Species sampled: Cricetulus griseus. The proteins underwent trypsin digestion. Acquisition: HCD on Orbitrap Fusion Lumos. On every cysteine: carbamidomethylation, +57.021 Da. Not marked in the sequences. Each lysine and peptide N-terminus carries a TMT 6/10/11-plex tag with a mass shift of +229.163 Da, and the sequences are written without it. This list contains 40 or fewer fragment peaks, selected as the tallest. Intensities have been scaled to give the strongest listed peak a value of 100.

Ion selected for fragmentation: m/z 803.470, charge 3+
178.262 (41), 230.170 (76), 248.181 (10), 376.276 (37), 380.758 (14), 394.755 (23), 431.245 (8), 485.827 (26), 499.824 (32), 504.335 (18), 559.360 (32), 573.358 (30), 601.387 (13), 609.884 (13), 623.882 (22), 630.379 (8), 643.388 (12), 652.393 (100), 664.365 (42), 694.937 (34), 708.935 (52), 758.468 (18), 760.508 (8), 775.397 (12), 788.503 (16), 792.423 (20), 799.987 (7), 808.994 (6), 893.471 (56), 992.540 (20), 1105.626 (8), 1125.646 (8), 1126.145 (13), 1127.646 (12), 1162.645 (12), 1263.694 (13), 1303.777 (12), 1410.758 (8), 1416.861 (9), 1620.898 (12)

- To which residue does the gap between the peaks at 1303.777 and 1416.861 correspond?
  The observed gap, 113.084, agrees with the residue mass of leucine or isoleucine (L/I), 113.084.

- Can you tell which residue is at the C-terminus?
  Lysine, written K.

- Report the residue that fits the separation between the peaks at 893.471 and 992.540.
  The gap equals 99.069 and corresponds to valine (V), which has a residue mass of 99.068.

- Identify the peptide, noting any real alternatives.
  SNKPLFTGLVTQCQK
Estimated probability: 0.99
Alternatives: -

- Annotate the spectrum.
  m/z 230.170: intact tag
m/z 376.276: y1
m/z 394.755: b3²⁺
m/z 431.245: b2
m/z 499.824: b5²⁺
m/z 504.335: y2
m/z 573.358: b6²⁺
m/z 623.882: b7²⁺
m/z 643.388: b8-H2O²⁺
m/z 652.393: b8²⁺
m/z 664.365: y3
m/z 708.935: b9²⁺
m/z 758.468: b10²⁺
m/z 760.508: a3
m/z 775.397: y4-NH3
m/z 788.503: b3
m/z 792.423: y4
m/z 799.987: b11-H2O²⁺
m/z 808.994: b11²⁺
m/z 893.471: y5
m/z 992.540: y6
m/z 1105.626: y7
m/z 1162.645: y8
m/z 1263.694: y9
m/z 1303.777: b8
m/z 1410.758: y10
m/z 1416.861: b9
m/z 1620.898: y12

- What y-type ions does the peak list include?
  y1, y2, y3, y4, y5, y6, y7, y8, y9, y10 and y12.

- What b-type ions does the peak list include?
  b2, b3, b5, b6, b7, b8, b9, b10 and b11.